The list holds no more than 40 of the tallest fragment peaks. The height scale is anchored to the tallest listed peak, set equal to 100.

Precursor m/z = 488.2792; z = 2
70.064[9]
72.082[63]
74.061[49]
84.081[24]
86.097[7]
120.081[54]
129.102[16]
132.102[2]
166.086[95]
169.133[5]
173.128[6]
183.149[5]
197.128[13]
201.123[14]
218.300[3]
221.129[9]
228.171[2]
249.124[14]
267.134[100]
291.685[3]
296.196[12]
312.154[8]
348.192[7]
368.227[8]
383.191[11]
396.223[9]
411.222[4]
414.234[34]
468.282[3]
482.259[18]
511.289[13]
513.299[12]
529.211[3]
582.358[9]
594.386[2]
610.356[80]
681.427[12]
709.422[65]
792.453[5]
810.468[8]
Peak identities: y1 at 166.086 | y2 at 267.134 | b2 at 228.171 | b4 at 414.234 | b5 at 511.289 | b6 at 610.356 | b7 at 709.422 | b8 at 810.468 | y2-H2O at 249.124 | y3-H2O at 348.192 | b4-H2O at 396.223 | b8-H2O at 792.453 | a6 at 582.358 | a7 at 681.427 | int. PV-CO at 169.133 | int. VT-CO at 173.128 | int. PV at 197.128 | int. VT at 201.123 | int. PVV at 296.196 | int. DPV at 312.154 | int. VADP at 383.191 | int. DPVV at 411.222 | immonium P at 70.064 | immonium V at 72.082 | immonium T at 74.061 | immonium K-NH3 at 84.081 | immonium F at 120.081
Proposed sequence: KVADPVVTF
Estimated confidence: confident, 99%
Theoretical neutral mass: 974.5437 Da; Cleavages seen: 6 of 8; Measured neutral mass: 974.544 Da; Residues the ladder does not order: K1-V2, A3-D4

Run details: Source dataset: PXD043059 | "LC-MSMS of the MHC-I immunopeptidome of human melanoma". The sample is from Homo sapiens. The sample: extract: MHC class I immunoprecipitated peptides. No protease was used to prepare these peptides. Tandem mass spectra were obtained on orbitrap.